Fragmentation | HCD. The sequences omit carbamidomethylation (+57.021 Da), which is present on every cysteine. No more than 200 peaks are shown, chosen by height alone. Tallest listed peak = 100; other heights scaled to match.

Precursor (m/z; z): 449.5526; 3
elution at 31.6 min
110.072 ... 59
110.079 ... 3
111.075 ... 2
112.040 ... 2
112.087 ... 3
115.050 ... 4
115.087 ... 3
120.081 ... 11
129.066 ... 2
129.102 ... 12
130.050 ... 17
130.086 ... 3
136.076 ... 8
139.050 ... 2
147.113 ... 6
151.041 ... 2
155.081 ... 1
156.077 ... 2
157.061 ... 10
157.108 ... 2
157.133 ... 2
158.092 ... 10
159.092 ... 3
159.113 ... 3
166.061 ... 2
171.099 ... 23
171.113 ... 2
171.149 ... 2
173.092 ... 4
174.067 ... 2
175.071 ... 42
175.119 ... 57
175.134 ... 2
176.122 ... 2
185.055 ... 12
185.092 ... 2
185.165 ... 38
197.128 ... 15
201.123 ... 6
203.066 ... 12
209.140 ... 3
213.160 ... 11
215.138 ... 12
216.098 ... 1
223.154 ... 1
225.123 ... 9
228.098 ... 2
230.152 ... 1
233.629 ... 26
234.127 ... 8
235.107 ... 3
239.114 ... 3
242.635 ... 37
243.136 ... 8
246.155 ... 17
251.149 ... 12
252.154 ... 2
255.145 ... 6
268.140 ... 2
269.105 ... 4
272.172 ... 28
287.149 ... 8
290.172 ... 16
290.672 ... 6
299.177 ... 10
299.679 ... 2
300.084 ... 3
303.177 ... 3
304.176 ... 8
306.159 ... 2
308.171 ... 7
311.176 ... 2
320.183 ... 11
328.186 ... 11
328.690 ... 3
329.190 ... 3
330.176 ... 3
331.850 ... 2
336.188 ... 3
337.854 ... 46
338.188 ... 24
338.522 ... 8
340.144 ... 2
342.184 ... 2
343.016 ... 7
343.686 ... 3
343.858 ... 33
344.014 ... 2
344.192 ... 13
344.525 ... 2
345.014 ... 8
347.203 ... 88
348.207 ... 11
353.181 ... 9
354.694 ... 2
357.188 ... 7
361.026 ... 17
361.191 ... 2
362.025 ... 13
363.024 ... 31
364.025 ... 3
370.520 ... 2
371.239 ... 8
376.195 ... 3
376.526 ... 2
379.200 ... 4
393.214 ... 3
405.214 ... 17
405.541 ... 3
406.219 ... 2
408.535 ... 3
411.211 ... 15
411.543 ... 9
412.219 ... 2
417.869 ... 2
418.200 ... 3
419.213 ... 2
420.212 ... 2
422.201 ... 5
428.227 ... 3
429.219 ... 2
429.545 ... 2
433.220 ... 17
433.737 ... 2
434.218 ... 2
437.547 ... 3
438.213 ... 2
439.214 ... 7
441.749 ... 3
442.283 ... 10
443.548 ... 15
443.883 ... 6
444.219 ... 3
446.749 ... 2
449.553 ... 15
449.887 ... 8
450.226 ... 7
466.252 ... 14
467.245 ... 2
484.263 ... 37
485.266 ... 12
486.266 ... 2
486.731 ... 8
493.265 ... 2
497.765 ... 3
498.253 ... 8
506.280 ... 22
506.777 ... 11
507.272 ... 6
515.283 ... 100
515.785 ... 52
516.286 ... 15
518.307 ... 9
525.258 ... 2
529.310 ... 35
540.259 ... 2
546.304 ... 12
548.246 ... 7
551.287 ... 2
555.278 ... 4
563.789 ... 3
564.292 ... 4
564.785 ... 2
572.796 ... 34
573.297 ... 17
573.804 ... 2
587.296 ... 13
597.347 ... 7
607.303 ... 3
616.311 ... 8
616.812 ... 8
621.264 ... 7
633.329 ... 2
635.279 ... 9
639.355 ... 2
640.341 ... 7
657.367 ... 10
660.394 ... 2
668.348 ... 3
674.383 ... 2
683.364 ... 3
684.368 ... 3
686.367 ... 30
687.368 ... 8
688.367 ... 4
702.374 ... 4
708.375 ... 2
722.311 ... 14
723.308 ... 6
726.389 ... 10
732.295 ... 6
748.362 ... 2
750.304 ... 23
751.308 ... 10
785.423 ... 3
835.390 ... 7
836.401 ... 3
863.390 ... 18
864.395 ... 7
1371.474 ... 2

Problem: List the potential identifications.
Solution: DSDFRELHTAR
Chance of being right: 0.99

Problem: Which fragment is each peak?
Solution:
515.283,y(8)^2+
347.203,y(3)
110.072,H immonium
175.119,y(1)
515.785,y(8)^2+ iso1
175.071,a(2)
242.635,y(4)^2+
484.263,y(4)
572.796,y(9)^2+
343.858,y(8)^3+
233.629,y(4)-18^2+
750.304,b(6)
506.280,y(8)-18^2+
863.390,b(7)
573.297,y(9)^2+ iso1
433.220,int FRE
246.155,y(2)
290.172,y(5)-18^2+
411.211,y(10)^3+
449.553,precursor^3+
516.286,y(8)^2+ iso2
443.548,precursor-18^3+
722.311,a(6)
466.252,y(4)-18
344.192,y(8)^3+ iso1
251.149,int LH
485.266,y(4) iso1
203.066,b(2)
546.304,int FREL
185.055,b(2)-18
215.138,int EL-28
348.207,y(3) iso1
120.081,F immonium
726.389,y(6)
751.308,b(6) iso1
299.177,y(5)^2+
158.092,y(1)-17
411.543,y(10)^3+ iso1
225.123,int EL-18
616.311,y(10)^2+
243.136,int EL
616.812,y(10)^2+ iso1
449.887,precursor^3+ iso1
304.176,int FR
835.390,a(7)
597.347,y(5)
548.246,int DFRE
450.226,precursor^3+ iso2
621.264,b(5)
864.395,b(7) iso1
443.883,precursor-18^3+ iso1
290.672,y(5)-18^2+ iso1
732.295,b(6)-18
564.292,y(9)-18^2+ iso1
173.092,int TA
836.401,a(7) iso1
300.084,b(3)-18
441.749,y(7)^2+
329.190,y(3)-18
563.789,y(9)-18^2+
444.219,precursor-18^3+ iso2
607.303,y(10)-18^2+
330.176,y(3)-17
112.087,R-17 immonium
239.114,int HT
708.375,y(6)-18
299.679,y(5)^2+ iso1
344.525,y(8)^3+ iso2
486.266,y(4) iso2
252.154,int LH iso1
157.108,y(1)-18
176.122,y(1) iso1
573.804,y(9)^2+ iso2
111.075,H immonium iso1
354.694,y(6)-18^2+
155.081,int TA-18
223.154,int LH-28